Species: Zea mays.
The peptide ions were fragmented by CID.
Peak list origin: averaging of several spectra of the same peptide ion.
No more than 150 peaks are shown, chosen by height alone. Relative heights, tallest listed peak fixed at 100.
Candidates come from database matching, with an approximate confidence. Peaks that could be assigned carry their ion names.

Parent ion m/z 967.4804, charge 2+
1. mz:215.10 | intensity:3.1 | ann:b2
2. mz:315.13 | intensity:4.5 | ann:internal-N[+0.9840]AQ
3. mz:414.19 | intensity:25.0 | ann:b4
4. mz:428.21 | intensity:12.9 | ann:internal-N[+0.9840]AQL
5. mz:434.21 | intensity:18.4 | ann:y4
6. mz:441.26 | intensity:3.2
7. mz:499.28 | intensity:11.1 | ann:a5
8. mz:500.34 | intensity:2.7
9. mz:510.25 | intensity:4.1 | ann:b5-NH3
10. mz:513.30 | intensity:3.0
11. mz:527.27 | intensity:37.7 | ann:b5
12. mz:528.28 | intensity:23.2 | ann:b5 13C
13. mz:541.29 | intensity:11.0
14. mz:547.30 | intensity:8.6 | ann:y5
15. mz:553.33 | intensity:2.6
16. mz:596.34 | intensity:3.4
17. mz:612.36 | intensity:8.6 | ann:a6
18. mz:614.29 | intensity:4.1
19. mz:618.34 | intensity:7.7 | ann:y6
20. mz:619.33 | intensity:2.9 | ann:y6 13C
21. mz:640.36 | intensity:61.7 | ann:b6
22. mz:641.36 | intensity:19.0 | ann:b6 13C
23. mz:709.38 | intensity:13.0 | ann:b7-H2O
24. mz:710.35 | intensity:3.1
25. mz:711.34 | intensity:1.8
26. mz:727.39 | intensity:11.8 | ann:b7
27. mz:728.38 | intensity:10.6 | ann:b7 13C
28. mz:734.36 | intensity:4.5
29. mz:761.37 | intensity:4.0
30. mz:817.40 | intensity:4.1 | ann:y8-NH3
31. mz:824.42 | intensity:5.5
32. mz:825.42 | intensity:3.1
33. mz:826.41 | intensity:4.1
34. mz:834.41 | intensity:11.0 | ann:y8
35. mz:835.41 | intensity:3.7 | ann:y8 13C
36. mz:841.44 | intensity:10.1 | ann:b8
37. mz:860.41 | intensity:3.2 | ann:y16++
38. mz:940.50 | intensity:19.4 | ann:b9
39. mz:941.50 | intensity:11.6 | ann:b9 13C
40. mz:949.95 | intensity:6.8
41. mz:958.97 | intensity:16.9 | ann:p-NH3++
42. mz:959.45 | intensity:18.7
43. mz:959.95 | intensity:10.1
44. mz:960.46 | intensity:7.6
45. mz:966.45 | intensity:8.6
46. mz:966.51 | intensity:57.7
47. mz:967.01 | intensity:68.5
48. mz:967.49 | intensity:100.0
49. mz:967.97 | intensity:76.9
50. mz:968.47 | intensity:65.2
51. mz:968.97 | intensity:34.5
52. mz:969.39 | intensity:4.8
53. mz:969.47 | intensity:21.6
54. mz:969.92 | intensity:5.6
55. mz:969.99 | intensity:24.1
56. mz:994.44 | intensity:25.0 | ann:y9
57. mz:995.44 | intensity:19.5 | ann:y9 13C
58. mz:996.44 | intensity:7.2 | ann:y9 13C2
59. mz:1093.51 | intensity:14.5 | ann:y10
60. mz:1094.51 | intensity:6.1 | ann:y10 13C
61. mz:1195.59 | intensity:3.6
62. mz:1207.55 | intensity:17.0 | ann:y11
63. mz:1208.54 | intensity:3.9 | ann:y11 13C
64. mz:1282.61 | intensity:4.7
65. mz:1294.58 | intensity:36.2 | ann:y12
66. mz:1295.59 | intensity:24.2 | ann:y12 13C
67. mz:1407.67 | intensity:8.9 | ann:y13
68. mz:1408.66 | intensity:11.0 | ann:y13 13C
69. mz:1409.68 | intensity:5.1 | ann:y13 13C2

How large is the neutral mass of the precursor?
From (m/z − 1.00728) × 2 we get 1932.946 Da.

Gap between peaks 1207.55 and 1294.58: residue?
The observed gap, 87.03, agrees with the residue mass of serine (S), 87.03.

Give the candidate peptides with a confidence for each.
1. VN[+0.9840]AQLISNVC[+57.0215]TDALSAEK | 98%

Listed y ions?
y4, y5, y6, y8, y9, y10, y11, y12, y13 and y16.

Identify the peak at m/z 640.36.
m/z 640.36 represents b6, namely the first 6 residues (VNAQLI), charge 1+.

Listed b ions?
b2, b4, b5, b6, b7, b8 and b9.